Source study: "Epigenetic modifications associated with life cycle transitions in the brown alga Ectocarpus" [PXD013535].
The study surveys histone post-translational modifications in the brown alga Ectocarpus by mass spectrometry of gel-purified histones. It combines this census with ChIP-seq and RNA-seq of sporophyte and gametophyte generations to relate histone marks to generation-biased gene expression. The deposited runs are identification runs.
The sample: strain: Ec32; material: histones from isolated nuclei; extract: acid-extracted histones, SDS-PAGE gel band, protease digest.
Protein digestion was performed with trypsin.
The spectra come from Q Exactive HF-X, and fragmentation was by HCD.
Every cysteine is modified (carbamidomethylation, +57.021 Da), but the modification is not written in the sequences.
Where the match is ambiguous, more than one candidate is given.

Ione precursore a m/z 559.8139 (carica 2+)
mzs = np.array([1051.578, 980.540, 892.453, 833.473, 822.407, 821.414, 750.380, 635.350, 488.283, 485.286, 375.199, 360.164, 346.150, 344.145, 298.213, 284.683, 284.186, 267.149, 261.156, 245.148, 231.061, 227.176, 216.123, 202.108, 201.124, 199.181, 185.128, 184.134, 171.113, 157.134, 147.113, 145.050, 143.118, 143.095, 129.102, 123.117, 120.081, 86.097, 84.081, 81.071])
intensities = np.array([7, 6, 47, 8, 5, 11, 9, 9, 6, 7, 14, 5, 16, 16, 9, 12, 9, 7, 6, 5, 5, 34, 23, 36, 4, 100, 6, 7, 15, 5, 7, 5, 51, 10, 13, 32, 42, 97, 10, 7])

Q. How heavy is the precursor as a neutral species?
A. Computed: 1117.613 Da. Method: (m/z − 1.00728) × 2.

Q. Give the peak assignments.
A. 84.081 imm K-NH3; 86.097 imm L/I; 120.081 imm F; 129.102 y1-H2O; 147.113 y1; 157.134 int(IA-CO); 185.128 int(IA); 199.181 a2; 227.176 b2; 261.156 y3; 298.213 b3; 375.199 y4; 488.283 y5; 635.350 y6; 750.380 y7; 821.414 y8; 892.453 y9

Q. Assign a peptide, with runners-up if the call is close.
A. LIAADFLNGGK
How sure: 99%

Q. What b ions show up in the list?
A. b2 and b3.